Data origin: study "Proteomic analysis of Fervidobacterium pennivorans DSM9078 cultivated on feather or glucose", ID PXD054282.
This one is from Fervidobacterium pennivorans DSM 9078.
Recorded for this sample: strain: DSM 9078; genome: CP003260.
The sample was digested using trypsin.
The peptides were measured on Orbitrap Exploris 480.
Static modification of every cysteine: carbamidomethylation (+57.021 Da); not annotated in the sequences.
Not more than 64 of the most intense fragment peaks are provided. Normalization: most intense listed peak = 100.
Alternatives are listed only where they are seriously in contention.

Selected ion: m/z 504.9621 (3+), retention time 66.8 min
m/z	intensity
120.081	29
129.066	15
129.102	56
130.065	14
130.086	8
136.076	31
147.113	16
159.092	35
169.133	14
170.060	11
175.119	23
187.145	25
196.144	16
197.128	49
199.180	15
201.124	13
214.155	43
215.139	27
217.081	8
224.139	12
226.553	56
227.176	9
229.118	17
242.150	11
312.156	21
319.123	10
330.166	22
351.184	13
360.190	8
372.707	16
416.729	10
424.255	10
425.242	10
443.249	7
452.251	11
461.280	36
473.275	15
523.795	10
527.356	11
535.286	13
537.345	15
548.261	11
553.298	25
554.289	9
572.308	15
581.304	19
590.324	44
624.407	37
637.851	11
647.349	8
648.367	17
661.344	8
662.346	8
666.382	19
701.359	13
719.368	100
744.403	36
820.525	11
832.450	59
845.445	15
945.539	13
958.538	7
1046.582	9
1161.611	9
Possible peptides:
1) QIVTIITPWGEKK (almost certain, 99%)
Mods: none
Chemical formula: C71H117N17O19
Monoisotopic mass: 1511.8712 Da
Intensity explained: 26%
From protein: UDP-N-acetylmuramate--L-alanine ligase (Ferpe_1897, H9UEK3)
Position in protein: 252-264
Residues the ladder does not order: Q1-I2, V3-I5, G10-K12
Peak annotations:
129.102 → y1-18
130.086 → y1-17
147.113 → y1
159.092 → W immonium
214.155 → a2
224.139 → b2-18
242.150 → b2
372.707 → y6^2
424.255 → b4-18
425.242 → b4-17
461.280 → y4
537.345 → b5-18
647.349 → y5
744.403 → y6
845.445 → y7
958.538 → y8